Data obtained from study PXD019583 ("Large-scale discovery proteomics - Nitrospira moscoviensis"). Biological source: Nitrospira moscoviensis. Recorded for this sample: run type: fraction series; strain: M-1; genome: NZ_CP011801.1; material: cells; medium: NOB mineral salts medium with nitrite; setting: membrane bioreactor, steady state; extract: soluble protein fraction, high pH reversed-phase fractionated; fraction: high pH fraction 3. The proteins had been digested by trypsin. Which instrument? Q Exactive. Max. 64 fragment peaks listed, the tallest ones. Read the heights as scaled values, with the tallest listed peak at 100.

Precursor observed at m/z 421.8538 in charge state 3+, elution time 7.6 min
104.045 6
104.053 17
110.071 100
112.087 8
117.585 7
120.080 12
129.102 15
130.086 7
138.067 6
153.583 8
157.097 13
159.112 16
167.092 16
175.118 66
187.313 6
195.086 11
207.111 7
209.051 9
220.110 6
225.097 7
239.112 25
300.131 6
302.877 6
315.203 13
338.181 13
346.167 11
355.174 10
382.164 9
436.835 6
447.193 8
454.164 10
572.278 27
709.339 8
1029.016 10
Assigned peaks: 175.118 (y1 +R); 338.181 (y2 +Y); 572.278 (y4 +SF); 709.339 (y5 +H); 355.174 (y5 2+); 239.112 (b2 +TH); 346.167 (y5-H2O 2+); 447.193 (y7-H2O 2+); 225.097 (HS internal); 454.164 (HNSD internal); 110.071 (Imm-H); 112.087 (Imm-R-NH3); 120.080 (Imm-F)
Potential peptides:
#1 THNSDHSFYR: 99%
Mods: none; Monoisotopic mass: 1262.5428 Da; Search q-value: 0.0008; Protein match: Uncharacterized protein (NITMOv2_4842, A0A0K2GJS9); Location: 234-243; Taxon: Nitrospira moscoviensis; Precursor neutral mass: 1262.540 Da; Order not fixed by the main ion series: T1-H2, N3-D5, S7-F8